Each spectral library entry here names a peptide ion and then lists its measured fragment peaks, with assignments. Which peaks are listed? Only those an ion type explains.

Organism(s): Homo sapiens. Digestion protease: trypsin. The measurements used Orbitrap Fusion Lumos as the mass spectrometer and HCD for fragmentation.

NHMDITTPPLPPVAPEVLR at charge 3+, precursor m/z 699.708
(110.071,6) <Imm-H>
(175.119,11) <y1>
(252.110,15) <b2>
(268.167,10) <internal PVA>
(308.198,12) <internal PPL>
(383.152,9) <b3>
(440.769,20) <y8^2>
(489.297,100) <y9^2>
(498.178,11) <b4>
(613.368,14) <y5>
(642.890,26) <y12^2>
(684.408,17) <y6>
(795.347,34) <b7-H2O>
(813.362,22) <b7>
(880.525,48) <y8>
(977.577,60) <y9>
(1120.560,16) <b10>
Reliability: near certain, 99%

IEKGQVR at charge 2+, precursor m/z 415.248
(84.044,2) <Imm-E-H2O>
(84.080,34) <Imm-K-NH3>
(86.096,100) <Imm-L/I>
(102.055,4) <Imm-E>
(175.119,9) <y1>
(215.139,19) <a2>
(243.134,7) <b2>
(285.671,6) <y5-NH3^2>
(294.184,6) <y5^2>
(349.701,7) <y6-H2O^2>
(358.706,3) <y6^2>
(402.247,2) <y3>
(459.268,26) <y4>
(570.334,3) <y5-NH3>
(587.362,30) <y5>
(716.405,20) <y6>
Reliability: very likely, 95%